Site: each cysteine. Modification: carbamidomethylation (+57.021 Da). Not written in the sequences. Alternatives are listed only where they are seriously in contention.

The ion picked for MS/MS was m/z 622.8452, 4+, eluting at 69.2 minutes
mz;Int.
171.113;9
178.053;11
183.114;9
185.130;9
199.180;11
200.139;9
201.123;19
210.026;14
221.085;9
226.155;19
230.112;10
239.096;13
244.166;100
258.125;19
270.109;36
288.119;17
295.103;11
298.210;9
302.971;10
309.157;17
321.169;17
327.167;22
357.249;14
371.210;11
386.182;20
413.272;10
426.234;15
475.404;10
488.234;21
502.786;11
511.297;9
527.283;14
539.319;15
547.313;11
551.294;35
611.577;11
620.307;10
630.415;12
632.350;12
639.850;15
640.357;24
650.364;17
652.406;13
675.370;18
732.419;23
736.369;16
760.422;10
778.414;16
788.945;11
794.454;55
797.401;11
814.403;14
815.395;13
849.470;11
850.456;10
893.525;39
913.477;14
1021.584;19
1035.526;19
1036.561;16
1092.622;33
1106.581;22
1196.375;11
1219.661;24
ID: GTEVTPTQVLLAWAQVGGHSVIPK (confidence 99%)
Mods: none
Elemental formula: C113H182N30O33
Monoisotopic mass: 2487.3486 Da
Error: +1.3 ppm
Explained intensity: 49%
Cleavages seen: 12 of 23
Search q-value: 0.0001
Taxon: Gibberella zeae
Precursor neutral mass: 2487.352 Da
Residues the ladder does not order: G1-E3, V4-T5, P6-Q8, G17-V21, P23-K24
Fragment ions: 226.16 -> y(2)-H2O; 244.17 -> y(2); 270.11 -> b(3)-H2O; 288.12 -> b(3); 309.16 -> PTQ-H2O internal; 327.17 -> PTQ internal; 357.25 -> y(3); 371.21 -> LAW internal; 386.18 -> WAQ internal; 426.23 -> PTQV internal; 488.23 -> b(5); 502.79 -> y(10)-NH3^2; 511.30 -> y(10)^2; 539.32 -> PTQVL internal; 639.85 -> y(12)^2; 652.41 -> PTQVLL internal; 675.37 -> y(13)^2; 794.45 -> y(8); 814.40 -> b(8); 893.53 -> y(9); 913.48 -> b(9); 1021.58 -> y(10); 1092.62 -> y(11)

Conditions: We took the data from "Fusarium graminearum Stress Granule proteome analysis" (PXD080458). The sample is from Fusarium graminearum. Sample details: extract: stress granule-enriched fraction. Proteins were digested with trypsin. Instrument of acquisition: Q Exactive.